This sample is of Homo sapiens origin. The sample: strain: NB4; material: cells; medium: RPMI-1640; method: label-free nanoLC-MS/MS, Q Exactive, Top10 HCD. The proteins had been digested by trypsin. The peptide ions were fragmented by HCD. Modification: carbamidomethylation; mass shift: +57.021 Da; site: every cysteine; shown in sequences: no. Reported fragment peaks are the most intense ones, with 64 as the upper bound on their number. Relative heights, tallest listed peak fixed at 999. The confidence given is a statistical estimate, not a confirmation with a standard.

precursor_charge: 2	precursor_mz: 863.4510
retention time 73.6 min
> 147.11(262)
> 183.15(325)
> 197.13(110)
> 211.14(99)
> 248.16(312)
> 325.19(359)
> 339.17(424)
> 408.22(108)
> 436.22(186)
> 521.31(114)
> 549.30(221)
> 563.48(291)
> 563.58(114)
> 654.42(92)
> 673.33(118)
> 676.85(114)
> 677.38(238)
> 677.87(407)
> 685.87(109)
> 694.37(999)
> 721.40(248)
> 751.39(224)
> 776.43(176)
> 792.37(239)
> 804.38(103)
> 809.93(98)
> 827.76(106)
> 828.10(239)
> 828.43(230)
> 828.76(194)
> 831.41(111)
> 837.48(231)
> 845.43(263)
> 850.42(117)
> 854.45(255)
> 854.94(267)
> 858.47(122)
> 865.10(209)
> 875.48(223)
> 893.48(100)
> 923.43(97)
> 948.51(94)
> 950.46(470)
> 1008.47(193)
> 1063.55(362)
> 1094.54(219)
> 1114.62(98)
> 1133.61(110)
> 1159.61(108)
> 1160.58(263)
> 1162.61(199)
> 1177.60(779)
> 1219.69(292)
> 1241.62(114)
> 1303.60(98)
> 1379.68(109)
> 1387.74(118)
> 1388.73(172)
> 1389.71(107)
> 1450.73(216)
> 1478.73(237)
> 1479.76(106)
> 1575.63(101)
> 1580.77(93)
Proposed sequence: [-17.0265]-QLNPINLTERGCVTK
Probability correct: 99%
Mods: cyclisation to pyroglutamate on the N-terminus
Source protein: RNA 3'-terminal phosphate cyclase (RTCA, O00442)
Position in protein: 177-191
Order taken from the database: Q1-L2, T8-R10, G11-C12
Fragment ions:
147.11,y1
183.15,internal-PI-28
197.13,a2
211.14,internal-PI
248.16,y2
325.19,internal-LNP
339.17,b3
408.22,a4
436.22,b4
521.31,a5
549.30,b5
685.87,y12-17^2
694.37,y12^2
751.39,y13^2
776.43,b7
831.41,y7-18
854.45,precursor-18^2
854.94,precursor-17^2
950.46,y8
1063.55,y9
1160.58,y10-17
1162.61,b10
1177.60,y10
1379.68,b12
1387.74,y12
1388.73,y12 iso1
1478.73,b13